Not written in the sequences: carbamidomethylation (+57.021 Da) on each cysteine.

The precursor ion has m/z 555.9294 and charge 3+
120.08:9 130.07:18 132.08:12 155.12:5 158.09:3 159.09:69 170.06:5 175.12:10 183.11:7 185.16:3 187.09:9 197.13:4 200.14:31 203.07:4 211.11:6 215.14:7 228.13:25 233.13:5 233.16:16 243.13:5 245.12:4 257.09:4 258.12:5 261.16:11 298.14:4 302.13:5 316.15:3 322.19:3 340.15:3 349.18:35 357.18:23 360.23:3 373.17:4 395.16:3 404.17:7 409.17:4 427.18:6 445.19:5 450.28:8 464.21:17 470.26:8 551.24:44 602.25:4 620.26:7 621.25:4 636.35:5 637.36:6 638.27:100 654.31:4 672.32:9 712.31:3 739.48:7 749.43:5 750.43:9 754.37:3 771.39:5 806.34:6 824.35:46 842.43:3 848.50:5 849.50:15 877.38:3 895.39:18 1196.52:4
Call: NLEISDVAWSSDSSR, 99%
Mods: none | Elemental formula: C69H108N20O28 | Calculated mass: 1664.7642 Da | Precursor error: +1.3 ppm | Explained intensity: 73% | Cleavages seen: 11 of 14 | Taxon: Homo sapiens | Order not shown by the fragments: N1-L2, S5-D6
Peak assignments:
175.12	y1 +R
349.18	y3 +SS
464.21	y4 +D
551.24	y5 +S
638.27	y6 +S
824.35	y7 +W
895.39	y8 +A
1196.52	y11 +SDV
228.13	b2 +NL
357.18	b3 +E
470.26	b4 +I
672.32	b6 +SD
771.39	b7 +V
842.43	b8 +A
158.09	y1-NH3
245.12	y2-NH3
620.26	y6-H2O
621.25	y6-NH3
806.34	y7-H2O
404.17	y7-NH3^2+
877.38	y8-H2O
211.11	b2-NH3
340.15	b3-NH3
654.31	b6-H2O
200.14	a2
203.07	internal-SD
215.14	internal-LE-CO
243.13	internal-LE
258.12	internal-AW
298.14	internal-ISD-H2O
302.13	internal-SDV
316.15	internal-ISD
373.17	internal-SDVA
445.19	internal-EISD
159.09	Imm-W
Probable co-eluting peptide: FIVIADFRK, charge 2, m/z 554.83; its peaks: b2 261.16, b3 360.23, y3 450.28, y5 636.35, y6 749.43, y7 848.50

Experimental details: In terms of species, the sample is from Homo sapiens. Fragmentation by HCD.